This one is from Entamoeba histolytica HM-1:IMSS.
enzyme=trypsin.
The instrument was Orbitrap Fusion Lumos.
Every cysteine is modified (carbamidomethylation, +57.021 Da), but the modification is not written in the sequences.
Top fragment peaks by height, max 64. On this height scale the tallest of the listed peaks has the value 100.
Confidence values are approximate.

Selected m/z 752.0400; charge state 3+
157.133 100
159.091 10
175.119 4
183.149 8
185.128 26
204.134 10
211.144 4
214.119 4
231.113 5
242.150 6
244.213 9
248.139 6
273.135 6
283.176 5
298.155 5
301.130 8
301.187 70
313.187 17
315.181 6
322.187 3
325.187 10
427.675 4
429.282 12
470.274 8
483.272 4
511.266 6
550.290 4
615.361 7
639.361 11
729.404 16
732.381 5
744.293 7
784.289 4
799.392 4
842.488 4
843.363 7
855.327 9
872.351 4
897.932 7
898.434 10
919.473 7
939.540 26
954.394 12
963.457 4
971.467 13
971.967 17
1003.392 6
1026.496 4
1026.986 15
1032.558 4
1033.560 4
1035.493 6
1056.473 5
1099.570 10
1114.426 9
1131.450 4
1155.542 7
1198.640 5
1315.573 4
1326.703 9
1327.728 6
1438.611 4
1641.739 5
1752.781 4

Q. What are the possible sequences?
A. AIQFSDEHGAVCPLNWKPGK - very strong, 99%

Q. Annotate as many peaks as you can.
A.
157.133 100 a2
159.091 10 W immonium
175.119 4 ?
183.149 8 int. PL-CO
185.128 26 b2
204.134 10 y2
211.144 4 int. PL
214.119 4 ?
231.113 5 ?
242.150 6 int. IQ
244.213 9 ?
248.139 6 ?
273.135 6 int. NW-CO
283.176 5 y3-H2O
298.155 5 ?
301.130 8 int. NW
301.187 70 y3
313.187 17 b3
315.181 6 int. WK
322.187 3 ?
325.187 10 int. PLN
427.675 4 ?
429.282 12 y4
470.274 8 y8 2+
483.272 4 ?
511.266 6 int. PLNW
550.290 4 y9 2+
615.361 7 y5
639.361 11 int. PLNWK
729.404 16 y6
732.381 5 y13 2+
744.293 7 ?
784.289 4 ?
799.392 4 ?
842.488 4 y7
843.363 7 ?
855.327 9 ?
872.351 4 ?
897.932 7 y16 2+
898.434 10 y16 2+ 13C
919.473 7 ?
939.540 26 y8
954.394 12 ?
963.457 4 ?
971.467 13 y17 2+
971.967 17 y17 2+ 13C
1003.392 6 ?
1026.496 4 y18-H2O 2+
1026.986 15 y18-NH3 2+
1032.558 4 ?
1033.560 4 ?
1035.493 6 y18 2+
1056.473 5 b10
1099.570 10 y9
1114.426 9 ?
1131.450 4 ?
1155.542 7 b11
1198.640 5 y10
1315.573 4 b12
1326.703 9 y12
1327.728 6 ?
1438.611 4 ?
1641.739 5 ?
1752.781 4 ?

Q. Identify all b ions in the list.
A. b2, b3, b10, b11 and b12.